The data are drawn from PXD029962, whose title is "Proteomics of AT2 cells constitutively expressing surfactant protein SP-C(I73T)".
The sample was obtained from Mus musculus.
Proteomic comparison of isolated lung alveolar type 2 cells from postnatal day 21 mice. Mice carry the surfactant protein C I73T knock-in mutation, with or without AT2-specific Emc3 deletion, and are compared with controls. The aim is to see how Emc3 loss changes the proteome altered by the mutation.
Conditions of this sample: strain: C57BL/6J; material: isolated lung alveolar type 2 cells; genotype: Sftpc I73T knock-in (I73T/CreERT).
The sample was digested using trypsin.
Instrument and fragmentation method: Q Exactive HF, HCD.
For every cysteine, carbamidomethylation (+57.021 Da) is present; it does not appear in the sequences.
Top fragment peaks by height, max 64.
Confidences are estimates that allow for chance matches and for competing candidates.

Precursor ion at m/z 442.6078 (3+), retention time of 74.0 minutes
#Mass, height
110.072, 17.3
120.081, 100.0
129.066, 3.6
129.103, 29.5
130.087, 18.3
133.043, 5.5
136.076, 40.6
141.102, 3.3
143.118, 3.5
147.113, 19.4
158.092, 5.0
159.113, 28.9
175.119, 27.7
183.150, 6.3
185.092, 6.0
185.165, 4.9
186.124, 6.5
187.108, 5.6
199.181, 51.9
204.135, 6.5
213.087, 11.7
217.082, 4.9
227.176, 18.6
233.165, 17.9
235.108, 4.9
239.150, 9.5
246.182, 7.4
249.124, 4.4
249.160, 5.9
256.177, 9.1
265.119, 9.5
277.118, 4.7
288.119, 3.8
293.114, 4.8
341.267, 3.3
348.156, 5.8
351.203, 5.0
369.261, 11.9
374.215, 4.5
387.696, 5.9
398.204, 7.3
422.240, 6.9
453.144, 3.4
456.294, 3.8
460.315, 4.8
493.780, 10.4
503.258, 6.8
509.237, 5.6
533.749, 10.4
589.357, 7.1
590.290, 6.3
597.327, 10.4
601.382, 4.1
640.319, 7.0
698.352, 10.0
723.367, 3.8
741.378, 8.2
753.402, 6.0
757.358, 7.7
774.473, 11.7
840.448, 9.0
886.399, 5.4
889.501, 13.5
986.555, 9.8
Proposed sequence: LLIPDGKETLVK [0.99]
PTMs: none; Precursor mass error: +3.7 ppm; Bonds covered: 8 of 11; Organism: Mus musculus; Measured neutral mass: 1324.802 Da; Residues the ladder does not order: G6-K7, T9-L10
Annotation: 147.113 y_1, 246.182 y_2, 460.315 y_4, 589.357 y_5, 774.473 y_7, 889.501 y_8, 986.555 y_9, 493.780 y_9++, 227.176 b_2, 129.103 y_1-H2O, 130.087 y_1-NH3, 199.181 a_2, 398.204 internal-PDGK
Apparently also in the isolation window: VRLPYTDAVLHEAQR, charge 4, m/z 442.74; its peaks: 175.119 y_1, 256.177 b_2, 369.261 b_3, 374.215 y_3, 503.258 y_4, 640.319 y_5, 753.402 y_6